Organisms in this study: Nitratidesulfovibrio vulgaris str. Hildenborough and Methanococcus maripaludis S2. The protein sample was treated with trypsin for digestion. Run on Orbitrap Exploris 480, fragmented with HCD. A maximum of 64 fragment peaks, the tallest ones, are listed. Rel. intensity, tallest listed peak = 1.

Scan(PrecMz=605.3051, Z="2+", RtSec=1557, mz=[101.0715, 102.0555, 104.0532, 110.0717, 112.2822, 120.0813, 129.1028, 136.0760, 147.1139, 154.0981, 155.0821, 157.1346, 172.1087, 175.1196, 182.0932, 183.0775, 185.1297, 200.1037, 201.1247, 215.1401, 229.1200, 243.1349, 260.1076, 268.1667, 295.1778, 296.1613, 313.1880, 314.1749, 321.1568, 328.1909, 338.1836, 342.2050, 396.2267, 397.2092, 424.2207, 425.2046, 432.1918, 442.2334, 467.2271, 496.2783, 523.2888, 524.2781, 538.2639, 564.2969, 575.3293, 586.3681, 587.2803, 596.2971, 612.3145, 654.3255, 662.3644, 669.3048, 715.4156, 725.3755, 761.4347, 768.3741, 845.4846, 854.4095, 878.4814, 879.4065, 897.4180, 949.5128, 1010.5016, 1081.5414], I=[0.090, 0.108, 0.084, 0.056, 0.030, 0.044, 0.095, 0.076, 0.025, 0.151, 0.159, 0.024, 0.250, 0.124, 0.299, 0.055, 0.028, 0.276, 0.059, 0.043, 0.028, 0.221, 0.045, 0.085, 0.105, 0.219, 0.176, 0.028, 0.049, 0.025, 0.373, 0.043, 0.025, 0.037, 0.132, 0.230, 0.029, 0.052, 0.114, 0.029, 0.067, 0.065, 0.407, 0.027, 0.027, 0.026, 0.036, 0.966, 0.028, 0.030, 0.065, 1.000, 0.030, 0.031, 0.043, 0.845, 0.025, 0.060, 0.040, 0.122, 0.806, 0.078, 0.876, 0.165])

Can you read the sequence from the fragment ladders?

The 2+ precursor at m/z 605.3051 corresponds to a neutral mass of 1208.596 Da.

y-ion series, C-terminus onward, starting at 19.018 (water plus a proton):
y1 175.1196: +156.1018 = R
y2 338.1836: +163.0640 = Y
y3 467.2271: +129.0435 = E
y4 538.2639: +71.0368 = A
y5 669.3048: +131.0409 = M
y6 768.3741: +99.0693 = V
y7 897.4180: +129.0439 = E
y8 1010.5016: +113.0836 = L/I
y9 1081.5414: +71.0398 = A
Whole peptide (MH+) minus the last y ion: 128.06 = Q

From the N-terminus, the b series, with one proton (1.007) as its origin:
b2 200.1037: +199.0964 = perhaps A + Q (order unknown)
b3 313.1880: +113.0843 = L/I
b4 442.2334: +129.0454 = E

Match = QALEVMAEYR, mass (calc.) = 1208.586 Da. These steps cannot tell L from I.

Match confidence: 99%
What each peak is:
- 175.1196: y1+ +R
- 338.1836: y2+ +Y
- 467.2271: y3+ +E
- 538.2639: y4+ +A
- 669.3048: y5+ +M
- 768.3741: y6+ +V
- 897.4180: y7+ +E
- 1010.5016: y8+ +L
- 1081.5414: y9+ +A
- 200.1037: b2+ +QA
- 313.1880: b3+ +L
- 442.2334: b4+ +E
- 321.1568: y2-NH3+
- 879.4065: y7-H2O+
- 182.0932: b2-H2O+
- 183.0775: b2-NH3+
- 295.1778: b3-H2O+
- 296.1613: b3-NH3+
- 424.2207: b4-H2O+
- 425.2046: b4-NH3+
- 523.2888: b5-H2O+
- 524.2781: b5-NH3+
- 654.3255: b6-H2O+
- 854.4095: b8-H2O+
- 101.0715: a1+
- 172.1087: a2+
- 596.2971: precursor-H2O++
- 157.1346: internal AL-CO
- 185.1297: internal AL
- 201.1247: internal EV-CO
- 215.1401: internal LE-CO
- 229.1200: internal EV
- 243.1349: internal LE
- 314.1749: internal ALE
- 342.2050: internal LEV
- 102.0555: immonium E
- 104.0532: immonium M
- 136.0760: immonium Y
Probably mixed in: MQAYEGLQLR (2+), giving b2+ 260.1076, y5+ 586.3681, y6+ 715.4156, y7+ 878.4814, y8+ 949.5128